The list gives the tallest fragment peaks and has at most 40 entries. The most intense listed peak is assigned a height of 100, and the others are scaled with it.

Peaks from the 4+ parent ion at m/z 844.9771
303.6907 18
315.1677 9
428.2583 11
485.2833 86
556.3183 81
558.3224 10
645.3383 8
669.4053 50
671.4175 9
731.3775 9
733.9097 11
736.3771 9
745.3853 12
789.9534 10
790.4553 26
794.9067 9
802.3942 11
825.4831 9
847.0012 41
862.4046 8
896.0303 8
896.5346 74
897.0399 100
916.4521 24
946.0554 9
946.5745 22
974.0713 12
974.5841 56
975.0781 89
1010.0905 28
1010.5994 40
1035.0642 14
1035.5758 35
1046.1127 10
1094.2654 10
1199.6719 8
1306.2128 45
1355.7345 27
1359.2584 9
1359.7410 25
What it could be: {"VGGTIPHPITGEEAAGVVLLRPASAGTGVIAGGPVR": "90%"}
Modifications: none | Intensity explained: 25% | Bonds covered: 9 of 35 | Precursor neutral mass: 3375.879 Da | Stretches of unproven order: V1-T4, P6-A15, G16-V17, V18-L19, L20-T27, G28-V29, G32-R36
Peak annotations: y(5)+ at 485.2833 | y(6)+ at 556.3183 | y(7)+ at 669.4053 | y(9)+ at 825.4831 | y(17)++ at 789.9534 | y(19)++ at 896.0303 | y(21)++ at 974.0713 | b(4)+ at 315.1677 | b(5)+ at 428.2583

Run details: Sample origin: Amycolatopsis mediterranei S699. Conditions of this sample: material: cells. Digestion enzyme: trypsin. The instrument in this experiment was Q Exactive.